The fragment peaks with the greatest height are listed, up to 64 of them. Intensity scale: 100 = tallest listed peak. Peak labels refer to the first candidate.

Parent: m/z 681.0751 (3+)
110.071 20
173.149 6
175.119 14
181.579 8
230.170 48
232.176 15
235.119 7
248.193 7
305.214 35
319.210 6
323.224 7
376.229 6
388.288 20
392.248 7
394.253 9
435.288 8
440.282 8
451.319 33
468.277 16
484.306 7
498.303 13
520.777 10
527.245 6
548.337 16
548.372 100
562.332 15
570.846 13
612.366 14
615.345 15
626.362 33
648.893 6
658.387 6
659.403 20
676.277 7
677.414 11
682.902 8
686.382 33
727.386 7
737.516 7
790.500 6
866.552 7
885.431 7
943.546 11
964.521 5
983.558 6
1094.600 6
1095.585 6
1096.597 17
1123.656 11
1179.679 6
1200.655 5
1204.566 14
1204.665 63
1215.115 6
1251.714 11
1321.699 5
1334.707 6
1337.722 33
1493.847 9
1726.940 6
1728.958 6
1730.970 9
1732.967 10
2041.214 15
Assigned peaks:
548.372  y(2)
305.214  whole tag
626.362  b(5)^2+
451.319  y(1)
659.403  y(3)-H2O
2041.214  parent
562.332  b(4)^2+
498.303  b(3)^2+
677.414  y(3)
1251.714  b(5)
1123.656  b(4)
1493.847  b(7)
682.902  b(6)^2+
737.516  b(1)
866.552  b(2)
790.500  y(4)
Proposed sequence: [TMTpro]-K[TMTpro]EEQQLEPK[TMTpro], probability 0.99
Molecular formula: C72[13C]21H156N16[15N]6O27 | Monoisotopic mass: 2040.2037 Da | Measured neutral mass: 2040.203 Da

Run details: The sample comes from Mus musculus. Sample conditions: material: chondrocytes; extract: total protein (unenriched); fraction: 03. Protease used: trypsin. The instrument in this experiment was Orbitrap Fusion Lumos.